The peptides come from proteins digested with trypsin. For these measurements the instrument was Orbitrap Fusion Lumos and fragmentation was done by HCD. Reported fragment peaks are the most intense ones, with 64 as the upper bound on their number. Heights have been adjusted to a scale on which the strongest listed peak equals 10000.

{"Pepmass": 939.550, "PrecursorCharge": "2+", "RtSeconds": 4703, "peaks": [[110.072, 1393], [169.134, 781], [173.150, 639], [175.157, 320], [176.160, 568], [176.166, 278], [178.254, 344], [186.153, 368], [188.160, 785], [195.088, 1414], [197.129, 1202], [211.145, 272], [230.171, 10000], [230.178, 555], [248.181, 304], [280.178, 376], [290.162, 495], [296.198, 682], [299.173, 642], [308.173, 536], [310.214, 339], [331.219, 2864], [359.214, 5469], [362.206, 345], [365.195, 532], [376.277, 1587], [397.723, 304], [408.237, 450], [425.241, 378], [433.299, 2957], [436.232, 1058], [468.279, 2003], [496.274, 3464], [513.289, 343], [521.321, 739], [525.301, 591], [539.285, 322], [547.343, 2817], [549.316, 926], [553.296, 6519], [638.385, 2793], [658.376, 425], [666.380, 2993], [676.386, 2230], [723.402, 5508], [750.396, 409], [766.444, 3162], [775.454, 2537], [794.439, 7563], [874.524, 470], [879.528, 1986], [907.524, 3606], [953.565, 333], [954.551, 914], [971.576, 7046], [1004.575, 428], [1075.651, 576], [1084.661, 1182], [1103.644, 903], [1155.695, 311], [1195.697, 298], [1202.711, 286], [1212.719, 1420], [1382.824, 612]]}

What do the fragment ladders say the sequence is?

Neutral mass 1877.085 Da (precursor m/z 939.550, 2+).

y series, read from the C-terminus, starting from water plus a proton (19.018):
y1 376.277: +357.259 = K(+229.16)
y2 433.299: +57.022 = G
y3 547.343: +114.044 = N
y4 676.386: +129.043 = E
y5 775.454: +99.068 = V
y6 874.524: +99.070 = V
y7 971.576: +97.052 = P
y8 1084.661: +113.085 = L/I
y9 1155.695: +71.034 = A
y10 1212.719: +57.024 = G
y12 1382.824: +170.105 = a mass that would fit A + V, or G + L/I
From the end of the y ladder to the whole peptide (MH+): 495.27 = a mass that would fit E + H, after taking off the terminal +229.16

In the b series, reading runs from the N-terminus and begins at a proton (1.007):
b1 359.214: +358.207 = E with the terminal +229.16
b2 496.274: +137.060 = H
b3 553.296: +57.022 = G
b4 666.380: +113.084 = L/I
b5 723.402: +57.022 = G
b6 794.439: +71.037 = A
b7 907.524: +113.085 = L/I
b8 1004.575: +97.051 = P
b9 1103.644: +99.069 = V
b10 1202.711: +99.067 = V

The assignment is (tmt)-EHGIGALPVVENGK(tmt), and calculation gives its mass as 1877.078 Da. Caveat: nothing in these steps tells L from I.

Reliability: 0.99
Peak assignments: 110.072 (imm H), 169.134 (int(PV-CO)), 195.088 (int(HG)), 197.129 (int(PV)), 211.145 (int(LP)), 230.171 (tag ion), 296.198 (int(PVV)), 299.173 (int(GIGA)), 308.173 (int(HGI)), 310.214 (int(LPV)), 331.219 (a1+), 359.214 (b1+), 365.195 (int(HGIG)), 376.277 (y1+), 425.241 (int(PVVE)), 433.299 (y2+), 468.279 (a2+), 496.274 (b2+), 525.301 (a3+), 539.285 (int(PVVEN)), 547.343 (y3+), 553.296 (b3+), 638.385 (a4+), 658.376 (y4-H2O+), 666.380 (b4+), 676.386 (y4+), 723.402 (b5+), 766.444 (a6+), 775.454 (y5+), 794.439 (b6+), 874.524 (y6+), 879.528 (a7+), 907.524 (b7+), 953.565 (y7-H2O+), 954.551 (y7-NH3+), 971.576 (y7+), 1004.575 (b8+), 1075.651 (a9+), 1084.661 (y8+), 1103.644 (b9+), 1155.695 (y9+), 1195.697 (y10-NH3+), 1202.711 (b10+), 1212.719 (y10+), 1382.824 (y12+)